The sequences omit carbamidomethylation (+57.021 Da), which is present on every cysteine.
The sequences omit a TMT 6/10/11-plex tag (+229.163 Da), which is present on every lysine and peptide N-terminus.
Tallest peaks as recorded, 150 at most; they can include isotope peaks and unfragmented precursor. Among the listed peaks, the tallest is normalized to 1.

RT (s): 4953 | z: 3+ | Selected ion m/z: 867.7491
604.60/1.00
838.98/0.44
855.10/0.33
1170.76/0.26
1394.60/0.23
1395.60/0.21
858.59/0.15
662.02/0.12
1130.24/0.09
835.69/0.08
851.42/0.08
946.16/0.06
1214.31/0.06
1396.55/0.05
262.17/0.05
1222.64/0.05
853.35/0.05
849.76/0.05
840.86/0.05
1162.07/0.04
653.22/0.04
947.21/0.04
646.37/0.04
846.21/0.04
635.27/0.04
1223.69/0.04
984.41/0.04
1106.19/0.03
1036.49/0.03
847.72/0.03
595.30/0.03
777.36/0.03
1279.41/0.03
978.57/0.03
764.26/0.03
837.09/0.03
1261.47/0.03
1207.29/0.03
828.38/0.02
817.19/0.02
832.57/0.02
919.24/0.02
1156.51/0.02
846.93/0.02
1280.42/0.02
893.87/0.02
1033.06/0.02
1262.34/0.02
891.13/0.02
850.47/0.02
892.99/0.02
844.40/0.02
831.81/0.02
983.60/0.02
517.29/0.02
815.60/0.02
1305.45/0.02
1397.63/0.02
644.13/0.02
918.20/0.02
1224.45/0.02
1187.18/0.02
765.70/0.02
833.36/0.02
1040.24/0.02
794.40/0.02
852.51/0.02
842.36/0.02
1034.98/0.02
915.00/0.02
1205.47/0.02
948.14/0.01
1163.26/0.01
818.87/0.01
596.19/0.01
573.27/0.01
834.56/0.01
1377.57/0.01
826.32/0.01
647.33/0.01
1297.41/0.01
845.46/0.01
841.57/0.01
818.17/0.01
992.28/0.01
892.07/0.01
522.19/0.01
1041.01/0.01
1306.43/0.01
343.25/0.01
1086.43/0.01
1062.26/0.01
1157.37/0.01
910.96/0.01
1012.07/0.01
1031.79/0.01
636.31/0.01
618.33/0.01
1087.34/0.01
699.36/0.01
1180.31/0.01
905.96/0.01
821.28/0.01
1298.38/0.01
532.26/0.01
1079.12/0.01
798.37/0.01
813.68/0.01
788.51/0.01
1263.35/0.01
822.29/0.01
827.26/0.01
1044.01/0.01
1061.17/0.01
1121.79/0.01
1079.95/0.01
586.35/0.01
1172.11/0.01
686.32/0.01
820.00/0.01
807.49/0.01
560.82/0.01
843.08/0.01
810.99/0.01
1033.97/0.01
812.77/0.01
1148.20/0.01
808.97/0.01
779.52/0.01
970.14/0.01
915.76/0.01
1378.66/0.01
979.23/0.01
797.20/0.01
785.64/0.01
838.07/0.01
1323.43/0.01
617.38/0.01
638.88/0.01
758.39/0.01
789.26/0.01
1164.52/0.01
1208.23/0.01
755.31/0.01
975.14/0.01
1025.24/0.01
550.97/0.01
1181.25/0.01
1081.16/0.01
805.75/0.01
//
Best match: LSSEMNTSTVN[+0.9840]SAREELMESR
Estimated probability: 98%
Calculated mass: 2600.2261 Da
Precursor error: -0.2 ppm
Intensity explained: 46%
Bonds covered: 11 of 20
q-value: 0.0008
Protein match: Lamin-B1 (LMNB1, P20700)
Protein positions: 277-297
Taxon: Homo sapiens
Residues whose order the peaks leave open: S2-E4, N6-V10, S12-R14, L17-M18
Peak identities: y2 = 262.17 | y10++ = 604.60 | y5 = 635.27 | y5 M+1 = 636.31 | b4 = 646.37 | b4 M+1 = 647.33 | y11++ = 662.02 | y6 = 764.26 | b5 = 777.36 | b14++ = 855.10 | y17++ = 978.57 | b18++ = 1106.19 | y20++ = 1130.24 | b19++ = 1170.76 | b20++ = 1214.31 | b11 = 1394.60 | b11 M+1 = 1395.60

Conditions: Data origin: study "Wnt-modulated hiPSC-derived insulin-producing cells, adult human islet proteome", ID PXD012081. The sample was prepared from Homo sapiens. Conditions of this sample: run type: fraction series; material: hiPSC-derived pancreatic endocrine cells and adult pancreatic islets (mixed in TMT pool); extract: basic pH reversed-phase peptide fraction. Proteins were proteolysed with trypsin. The instrument in this experiment was Orbitrap Fusion; ions were fragmented by CID. MS2 resolution: low (0.5 m/z tolerance).